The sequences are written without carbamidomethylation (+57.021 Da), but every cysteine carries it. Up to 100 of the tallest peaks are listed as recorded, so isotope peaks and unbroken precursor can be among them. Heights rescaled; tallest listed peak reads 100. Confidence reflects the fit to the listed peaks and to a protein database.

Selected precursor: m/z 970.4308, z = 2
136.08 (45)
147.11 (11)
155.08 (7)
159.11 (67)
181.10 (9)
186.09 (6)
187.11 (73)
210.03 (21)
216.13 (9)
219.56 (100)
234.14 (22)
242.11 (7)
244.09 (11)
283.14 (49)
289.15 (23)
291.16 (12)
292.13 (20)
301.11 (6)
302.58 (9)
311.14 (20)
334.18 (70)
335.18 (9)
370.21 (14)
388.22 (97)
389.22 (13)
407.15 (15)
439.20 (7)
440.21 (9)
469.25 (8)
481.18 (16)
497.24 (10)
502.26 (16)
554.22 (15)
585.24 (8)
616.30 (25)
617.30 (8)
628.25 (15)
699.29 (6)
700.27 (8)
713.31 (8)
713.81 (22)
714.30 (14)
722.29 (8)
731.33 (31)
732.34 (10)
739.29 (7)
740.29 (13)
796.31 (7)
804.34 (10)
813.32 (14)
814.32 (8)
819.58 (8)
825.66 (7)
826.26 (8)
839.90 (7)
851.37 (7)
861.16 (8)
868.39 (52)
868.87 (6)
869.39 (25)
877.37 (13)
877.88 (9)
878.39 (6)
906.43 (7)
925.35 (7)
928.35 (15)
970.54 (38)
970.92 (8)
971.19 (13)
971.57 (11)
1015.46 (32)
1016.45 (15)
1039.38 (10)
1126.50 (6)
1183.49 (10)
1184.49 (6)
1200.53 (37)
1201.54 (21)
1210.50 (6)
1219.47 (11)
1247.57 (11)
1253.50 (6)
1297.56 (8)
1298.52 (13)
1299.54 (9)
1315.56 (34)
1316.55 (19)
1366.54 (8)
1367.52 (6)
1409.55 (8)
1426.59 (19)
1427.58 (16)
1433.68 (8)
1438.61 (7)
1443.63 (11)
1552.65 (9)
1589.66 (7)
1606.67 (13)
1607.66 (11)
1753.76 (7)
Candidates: {"SVFYQDGQFHDNNPGSK": "99%"}
Modifications: none
Molecular formula: C85H118N24O29
Calculated monoisotopic mass: 1938.8497 Da
Explained intensity: 68%
Cleavages seen: 14 of 16
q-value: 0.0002
From protein: Multidrug resistance protein 1 (PF3D7_0523000, Q7K6A5)
Observed mass: 1938.847 Da
Residues the ladder does not order: S1-V2, G7-Q8
Interpreted peaks:
ion	m/z
imm Y	136.08
y1	147.11
internal PG	155.08
a2	159.11
internal GQ	186.09
b2	187.11
y2-H2O	216.13
y2	234.14
internal PGS	242.11
internal QD	244.09
internal FY-CO	283.14
y3	291.16
internal YQ	292.13
internal QDG	301.11
internal FY	311.14
b3	334.18
b3 13C	335.18
y4-H2O	370.21
y4	388.22
y4 13C	389.22
internal YQD	407.15
internal FYQ	439.20
a4	469.25
internal HDNN	481.18
b4	497.24
y5	502.26
internal FYQD	554.22
y6	616.30
y6 13C	617.30
y13-H2O 2+	713.31
y13-NH3 2+	713.81
y13-NH3 2+ 13C	714.30
y7	731.33
y7 13C	732.34
y8-NH3	851.37
y8	868.39
y15-NH3 2+	868.87
y8 13C	869.39
y15 2+	877.37
y15 2+ 13C	877.88
y15 2+ 13C2	878.39
y9	1015.46
y10-NH3	1126.50
y11-NH3	1183.49
y11-NH3 13C	1184.49
y11	1200.53
y11 13C	1201.54
y12-H2O	1297.56
y12-NH3	1298.52
y12	1315.56
y13-NH3	1426.59
y13-NH3 13C	1427.58
b12	1438.61
y13	1443.63
b13	1552.65
y14-NH3	1589.66
y14	1606.67
y15	1753.76

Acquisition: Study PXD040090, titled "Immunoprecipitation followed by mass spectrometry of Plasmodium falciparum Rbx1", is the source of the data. Taxonomy: Plasmodium falciparum 3D7. Experimental condition: genotype: episomal PfRbx1-myc expression; treatment: Myc-Trap immunoprecipitation; extract: anti-Myc immunoprecipitate eluate. Enzymatic digestion was performed using trypsin. Mass spectrometer Q Exactive HF, fragmentation HCD.